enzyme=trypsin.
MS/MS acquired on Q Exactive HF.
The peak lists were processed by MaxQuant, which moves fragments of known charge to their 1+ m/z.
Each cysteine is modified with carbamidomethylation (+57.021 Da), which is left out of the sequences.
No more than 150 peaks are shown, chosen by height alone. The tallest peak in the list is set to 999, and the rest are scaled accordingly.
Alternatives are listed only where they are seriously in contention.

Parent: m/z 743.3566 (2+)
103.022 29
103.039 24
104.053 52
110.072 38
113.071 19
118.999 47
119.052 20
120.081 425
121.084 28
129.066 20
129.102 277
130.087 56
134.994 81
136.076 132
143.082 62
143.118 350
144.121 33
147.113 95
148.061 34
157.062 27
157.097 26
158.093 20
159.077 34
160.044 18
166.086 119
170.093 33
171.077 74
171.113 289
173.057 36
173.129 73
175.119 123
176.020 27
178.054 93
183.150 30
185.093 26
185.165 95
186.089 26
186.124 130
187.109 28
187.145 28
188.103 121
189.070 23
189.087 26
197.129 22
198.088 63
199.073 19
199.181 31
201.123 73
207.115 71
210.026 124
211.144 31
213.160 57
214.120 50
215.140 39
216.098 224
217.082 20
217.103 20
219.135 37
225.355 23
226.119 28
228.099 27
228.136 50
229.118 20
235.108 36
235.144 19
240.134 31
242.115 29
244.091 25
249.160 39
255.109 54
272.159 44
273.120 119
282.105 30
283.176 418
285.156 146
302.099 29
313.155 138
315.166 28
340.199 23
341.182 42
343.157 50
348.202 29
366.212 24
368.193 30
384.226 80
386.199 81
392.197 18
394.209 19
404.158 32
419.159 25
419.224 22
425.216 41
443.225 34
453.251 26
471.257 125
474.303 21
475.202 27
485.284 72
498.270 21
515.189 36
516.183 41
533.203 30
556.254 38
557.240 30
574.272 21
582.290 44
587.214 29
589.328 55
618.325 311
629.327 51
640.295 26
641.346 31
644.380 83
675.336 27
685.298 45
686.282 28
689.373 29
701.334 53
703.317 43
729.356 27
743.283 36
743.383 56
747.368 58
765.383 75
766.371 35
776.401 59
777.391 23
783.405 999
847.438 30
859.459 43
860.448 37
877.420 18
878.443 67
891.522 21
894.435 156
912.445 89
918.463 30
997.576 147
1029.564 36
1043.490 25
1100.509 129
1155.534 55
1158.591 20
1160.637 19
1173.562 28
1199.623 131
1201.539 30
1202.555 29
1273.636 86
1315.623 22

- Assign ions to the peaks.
  104.053 Imm-M, 120.081 Imm-F, 121.084 Imm-F isotope, 143.118 a2, 144.121 a2 isotope, 166.086 y1, 171.113 b2, 255.109 internal-NTG-H2O, 273.120 internal-NTG, 283.176 internal-PGK, 285.156 b3, 313.155 y2, 315.166 internal-VNT, 368.193 b4-H2O, 384.226 internal-PGKT, 386.199 b4, 404.158 internal-NTGM, 419.159 internal-TGME, 425.216 b5-H2O, 443.225 b5, 471.257 internal-PGKTS, 556.254 b6-H2O, 557.240 b6-NH3, 618.325 internal-PGKTSF, 629.327 y5, 685.298 b7-H2O, 686.282 b7-NH3, 766.371 y7-NH3, 783.405 y7, 894.435 y8-H2O, 912.445 y8, 1043.490 y9, 1100.509 y10, 1173.562 b12

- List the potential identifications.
  AVNTGMEPGKTSFF (confidence 99%)

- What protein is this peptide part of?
  Large ribosomal subunit protein uL10 (RPP0, P05317, Saccharomyces cerevisiae), residues 123 to 136.

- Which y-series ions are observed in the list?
  y1, y2, y5, y7, y8, y9 and y10.

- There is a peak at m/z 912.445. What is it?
  Identity of m/z 912.445: y8 - the last 8 residues (EPGKTSFF), charge 1+.